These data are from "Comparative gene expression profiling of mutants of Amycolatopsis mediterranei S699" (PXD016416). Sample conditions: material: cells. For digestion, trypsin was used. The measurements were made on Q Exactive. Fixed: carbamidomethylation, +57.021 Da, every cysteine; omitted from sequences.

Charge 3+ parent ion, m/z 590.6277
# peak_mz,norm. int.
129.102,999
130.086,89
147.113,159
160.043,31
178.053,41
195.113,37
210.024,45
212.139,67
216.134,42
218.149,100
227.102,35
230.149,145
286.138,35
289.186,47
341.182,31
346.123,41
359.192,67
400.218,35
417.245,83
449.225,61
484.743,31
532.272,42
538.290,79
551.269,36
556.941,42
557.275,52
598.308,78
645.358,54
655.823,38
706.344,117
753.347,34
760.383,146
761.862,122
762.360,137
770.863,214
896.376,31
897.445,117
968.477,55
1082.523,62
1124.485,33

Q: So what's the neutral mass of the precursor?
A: From (m/z − 1.00728) × 3 we get 1768.861 Da.

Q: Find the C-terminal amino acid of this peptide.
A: Lysine, written K.

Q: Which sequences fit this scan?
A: TKETDLNAHDIDQAAK - 99%

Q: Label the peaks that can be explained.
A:
m/z 129.102: y1-H2O+
m/z 130.086: y1-NH3+
m/z 147.113: y1+
m/z 212.139: b2-H2O+
m/z 218.149: y2+
m/z 230.149: b2+
m/z 289.186: y3+
m/z 341.182: b3-H2O+
m/z 346.123: internal ETD
m/z 359.192: b3+
m/z 400.218: y4-NH3+
m/z 417.245: y4+
m/z 449.225: y8++
m/z 484.743: y9++
m/z 532.272: y5+
m/z 556.941: y15+++
m/z 557.275: y15+++ isotope
m/z 598.308: y11++
m/z 645.358: y6+
m/z 655.823: y12++
m/z 706.344: y13++
m/z 760.383: y7+
m/z 761.862: y14-H2O++
m/z 762.360: y14-H2O++ isotope
m/z 770.863: y14++
m/z 897.445: y8+
m/z 968.477: y9+
m/z 1082.523: y10+